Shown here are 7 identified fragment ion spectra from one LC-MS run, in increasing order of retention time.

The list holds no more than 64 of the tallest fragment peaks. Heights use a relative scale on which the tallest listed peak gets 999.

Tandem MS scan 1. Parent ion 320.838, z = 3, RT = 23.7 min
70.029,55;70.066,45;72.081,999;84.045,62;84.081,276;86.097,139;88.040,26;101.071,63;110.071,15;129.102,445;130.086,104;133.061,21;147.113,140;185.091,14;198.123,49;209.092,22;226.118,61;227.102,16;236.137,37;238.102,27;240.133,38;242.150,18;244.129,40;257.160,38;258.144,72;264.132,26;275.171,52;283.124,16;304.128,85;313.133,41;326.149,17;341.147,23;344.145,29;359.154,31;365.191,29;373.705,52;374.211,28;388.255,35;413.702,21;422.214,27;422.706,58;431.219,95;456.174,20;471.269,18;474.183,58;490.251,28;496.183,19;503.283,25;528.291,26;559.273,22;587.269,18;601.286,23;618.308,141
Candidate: DKDDVIQK (90%)
Explained intensity: 70%
Backbone bonds with an ion: 6 of 7
Stretches of unproven order: D1-K2
Fragment matches:
m/z 147.113: y1
m/z 275.171: y2
m/z 388.255: y3
m/z 244.129: b2
m/z 359.154: b3
m/z 474.183: b4
m/z 129.102: y1-H2O
m/z 130.086: y1-NH3
m/z 257.160: y2-H2O
m/z 258.144: y2-NH3
m/z 226.118: b2-H2O
m/z 227.102: b2-NH3
m/z 341.147: b3-H2O
m/z 456.174: b4-H2O
m/z 88.040: a1
m/z 242.150: int(IQ)
m/z 72.081: immonium V
m/z 84.045: immonium Q-NH3
m/z 84.081: immonium K-NH3
m/z 86.097: immonium L/I
m/z 101.071: immonium Q

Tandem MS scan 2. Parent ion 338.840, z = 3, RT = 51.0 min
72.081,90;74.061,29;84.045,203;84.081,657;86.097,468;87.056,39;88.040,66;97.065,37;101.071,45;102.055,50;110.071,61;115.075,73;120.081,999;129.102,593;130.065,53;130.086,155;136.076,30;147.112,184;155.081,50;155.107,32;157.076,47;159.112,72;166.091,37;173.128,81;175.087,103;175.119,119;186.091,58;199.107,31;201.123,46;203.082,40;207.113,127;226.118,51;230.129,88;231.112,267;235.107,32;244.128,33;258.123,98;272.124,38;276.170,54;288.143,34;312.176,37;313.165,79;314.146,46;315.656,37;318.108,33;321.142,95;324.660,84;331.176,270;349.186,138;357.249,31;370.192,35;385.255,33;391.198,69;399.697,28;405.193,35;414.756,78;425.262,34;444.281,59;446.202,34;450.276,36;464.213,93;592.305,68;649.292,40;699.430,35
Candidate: QFFKDW[+15.9949]K (90%)
Explained intensity: 57%
Backbone bonds with an ion: 5 of 6
Stretches of unproven order: Q1-F2
Fragment matches:
m/z 147.112: y1
m/z 74.061: y1++
m/z 349.186: y2
m/z 464.213: y3
m/z 592.305: y4
m/z 370.192: y5++
m/z 129.102: y1-H2O
m/z 130.086: y1-NH3
m/z 331.176: y2-H2O
m/z 446.202: y3-H2O
m/z 288.143: y4-NH3++
m/z 258.123: b2-H2O
m/z 405.193: b3-H2O
m/z 649.292: b5-NH3
m/z 324.660: b5-H2O++
m/z 101.071: a1
m/z 391.198: int(FKD)
m/z 84.045: immonium Q-NH3
m/z 84.081: immonium K-NH3
m/z 88.040: immonium D
m/z 120.081: immonium F

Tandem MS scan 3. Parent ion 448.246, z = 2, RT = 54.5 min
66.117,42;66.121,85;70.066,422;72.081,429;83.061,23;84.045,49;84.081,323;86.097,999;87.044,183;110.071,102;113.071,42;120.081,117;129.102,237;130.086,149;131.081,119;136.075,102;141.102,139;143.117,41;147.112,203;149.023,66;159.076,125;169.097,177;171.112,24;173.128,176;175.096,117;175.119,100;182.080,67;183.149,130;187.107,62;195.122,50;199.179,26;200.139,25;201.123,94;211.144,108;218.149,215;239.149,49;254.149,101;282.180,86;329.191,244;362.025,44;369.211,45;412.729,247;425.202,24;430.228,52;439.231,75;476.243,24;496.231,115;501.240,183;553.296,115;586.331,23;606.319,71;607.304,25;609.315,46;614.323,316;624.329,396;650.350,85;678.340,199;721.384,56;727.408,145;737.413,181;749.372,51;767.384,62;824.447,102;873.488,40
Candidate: ASIAALEAK with a sodium ion in place of a proton (+21.982 Da); the site is not settled (90%)
Fragment matches:
m/z 147.112: y1
m/z 218.149: y2
m/z 553.296: y5
m/z 624.329: y6
m/z 737.413: y7
m/z 369.211: y7++
m/z 824.447: y8
m/z 412.729: y8++
m/z 159.076: b2
m/z 678.340: b7
m/z 749.372: b8
m/z 129.102: y1-H2O
m/z 130.086: y1-NH3
m/z 200.139: y2-H2O
m/z 201.123: y2-NH3
m/z 606.319: y6-H2O
m/z 607.304: y6-NH3
m/z 254.149: b3-H2O
m/z 131.081: a2
m/z 650.350: a7
m/z 721.384: a8
m/z 84.081: immonium K-NH3
m/z 86.097: immonium L/I

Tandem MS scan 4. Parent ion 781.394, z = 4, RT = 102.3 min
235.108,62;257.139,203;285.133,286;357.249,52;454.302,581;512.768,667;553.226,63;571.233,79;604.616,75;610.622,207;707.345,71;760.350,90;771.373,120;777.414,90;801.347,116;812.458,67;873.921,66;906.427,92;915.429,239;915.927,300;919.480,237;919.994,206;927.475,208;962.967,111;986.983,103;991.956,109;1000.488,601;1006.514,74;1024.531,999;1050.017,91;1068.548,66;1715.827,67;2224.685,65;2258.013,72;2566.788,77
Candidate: HFSVNTDYPRPVQSNSLGVPN[+0.9840]GETAPPLK (90%)
Explained intensity: 79%
Backbone bonds with an ion: 11 of 28
Stretches of unproven order: H1-F2, S3-D7, Y8-V12, S14-S16, L17-G18, G22-A25, P27-K29
Fragment matches:
m/z 357.249: y3
m/z 454.302: y4
m/z 812.458: y8
m/z 927.475: y9
m/z 1024.531: y10
m/z 512.768: y10++
m/z 285.133: b2
m/z 801.347: b7
m/z 707.345: b12++
m/z 771.373: b13++
m/z 915.429: b16++
m/z 610.622: b16+++
m/z 1000.488: b18++
m/z 1050.017: b19++
m/z 1006.514: y10-H2O
m/z 906.427: b16-H2O++
m/z 962.967: b17-H2O++
m/z 257.139: a2
m/z 235.108: int(FS)
m/z 571.233: int(PN[+0.9840]GETA)
m/z 915.927: b16++ iso1

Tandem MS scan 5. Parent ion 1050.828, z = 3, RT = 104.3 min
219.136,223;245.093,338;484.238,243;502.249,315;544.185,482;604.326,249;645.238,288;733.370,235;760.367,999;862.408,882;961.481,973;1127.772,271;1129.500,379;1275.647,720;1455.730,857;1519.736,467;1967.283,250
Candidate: LSATEPSDEDTVSLNAPM[+15.9949]SNIVEEDQTIK picked at isotope +1 (85%) / LSATEPSDEDTVSLNAP[+15.9949]MSNIVEEDQTIK picked at isotope +1 (5%)
Explained intensity: 86%
Backbone bonds with an ion: 7 of 28
Stretches of unproven order: L1-E5, P6-A16, P17-M18, S19-I21, D25-K29
Fragment matches for the first candidate:
m/z 604.326: y5
m/z 733.370: y6
m/z 862.408: y7
m/z 961.481: y8
m/z 1275.647: y11
m/z 1519.736: y13
m/z 760.367: y13++
m/z 502.249: b5
m/z 1455.730: y13-CH4SO
m/z 484.238: b5-H2O
m/z 245.093: int(PM[+15.9949])
m/z 544.185: int(PSDED)
m/z 645.238: int(PSDEDT)

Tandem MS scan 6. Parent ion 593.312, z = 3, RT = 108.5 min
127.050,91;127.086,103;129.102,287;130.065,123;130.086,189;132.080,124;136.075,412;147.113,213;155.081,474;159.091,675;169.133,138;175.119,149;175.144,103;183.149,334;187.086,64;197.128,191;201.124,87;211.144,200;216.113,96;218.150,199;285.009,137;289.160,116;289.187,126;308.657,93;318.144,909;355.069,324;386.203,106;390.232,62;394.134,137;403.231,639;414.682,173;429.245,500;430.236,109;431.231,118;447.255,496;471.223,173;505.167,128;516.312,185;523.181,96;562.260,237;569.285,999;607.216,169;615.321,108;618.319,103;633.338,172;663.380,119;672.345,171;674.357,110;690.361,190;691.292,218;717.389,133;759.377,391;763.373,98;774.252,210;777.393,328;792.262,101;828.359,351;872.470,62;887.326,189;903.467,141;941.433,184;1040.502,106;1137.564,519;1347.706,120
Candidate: PGYIPIPVLHEGSENR (99%)
Explained intensity: 44%
Backbone bonds with an ion: 11 of 15
Stretches of unproven order: P1-G2, P5-I6, G12-E14
Fragment matches:
m/z 175.119: y1
m/z 289.160: y2
m/z 562.260: y5
m/z 691.292: y6
m/z 828.359: y7
m/z 414.682: y7++
m/z 941.433: y8
m/z 471.223: y8++
m/z 1040.502: y9
m/z 1137.564: y10
m/z 569.285: y10++
m/z 1347.706: y12
m/z 674.357: y12++
m/z 155.081: b2
m/z 318.144: b3
m/z 431.231: b4
m/z 127.086: a2
m/z 403.231: a4
m/z 633.338: int(PVLHEG)
m/z 136.075: immonium Y

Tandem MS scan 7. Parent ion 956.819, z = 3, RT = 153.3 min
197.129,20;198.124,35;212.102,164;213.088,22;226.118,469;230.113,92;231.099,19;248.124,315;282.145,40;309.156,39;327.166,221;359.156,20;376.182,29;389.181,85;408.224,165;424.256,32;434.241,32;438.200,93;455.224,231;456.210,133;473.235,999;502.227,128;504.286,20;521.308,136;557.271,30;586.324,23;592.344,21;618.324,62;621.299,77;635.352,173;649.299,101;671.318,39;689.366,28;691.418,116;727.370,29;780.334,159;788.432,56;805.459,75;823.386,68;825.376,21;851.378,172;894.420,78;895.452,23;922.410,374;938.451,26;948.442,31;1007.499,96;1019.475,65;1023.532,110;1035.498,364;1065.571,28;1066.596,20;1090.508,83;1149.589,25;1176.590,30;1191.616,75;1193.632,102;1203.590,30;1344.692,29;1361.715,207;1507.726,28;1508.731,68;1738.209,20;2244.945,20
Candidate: AVPNPVINPYQPAPPSGYFMAAIPQTQ (90%)
Explained intensity: 55%
Backbone bonds with an ion: 9 of 26
Peptide ends: one end was not made by the enzyme
Stretches of unproven order: A1-I7, P9-Y10, P12-A13, P14-A22, T26-Q27
Fragment matches:
m/z 248.124: y2
m/z 376.182: y3
m/z 473.235: y4
m/z 586.324: y5
m/z 1507.726: y14
m/z 691.418: b7
m/z 805.459: b8
m/z 1065.571: b10
m/z 1193.632: b11
m/z 1361.715: b13
m/z 230.113: y2-H2O
m/z 231.099: y2-NH3
m/z 359.156: y3-NH3
m/z 455.224: y4-H2O
m/z 456.210: y4-NH3
m/z 788.432: b8-NH3
m/z 1176.590: b11-NH3
m/z 1344.692: b13-NH3
m/z 282.145: int(PPS)
m/z 309.156: int(PNP)
m/z 327.166: int(PQT)
m/z 389.181: int(PYQ)
m/z 408.224: int(VPNP)
m/z 424.256: int(NPVI)
m/z 502.227: int(PPSGY)
m/z 521.308: int(PNPVI)
m/z 557.271: int(PYQPA)
m/z 635.352: int(PNPVIN)
m/z 649.299: int(PPSGYF)

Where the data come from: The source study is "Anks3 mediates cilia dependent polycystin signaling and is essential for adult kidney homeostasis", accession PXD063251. Sample organism: Mus musculus. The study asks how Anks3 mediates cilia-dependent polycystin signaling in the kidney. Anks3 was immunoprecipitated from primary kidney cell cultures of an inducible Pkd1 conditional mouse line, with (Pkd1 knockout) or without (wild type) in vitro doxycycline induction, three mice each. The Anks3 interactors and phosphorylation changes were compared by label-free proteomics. Experimental condition: strain: Pkd1 flox/flox; Pax8rtTA; TetOCre; material: primary kidney cell culture; extract: anti-Anks3 immunoprecipitate, 75 kDa gel band. The sample was digested using trypsin. The mass spectrometer used for acquisition was Q Exactive Plus.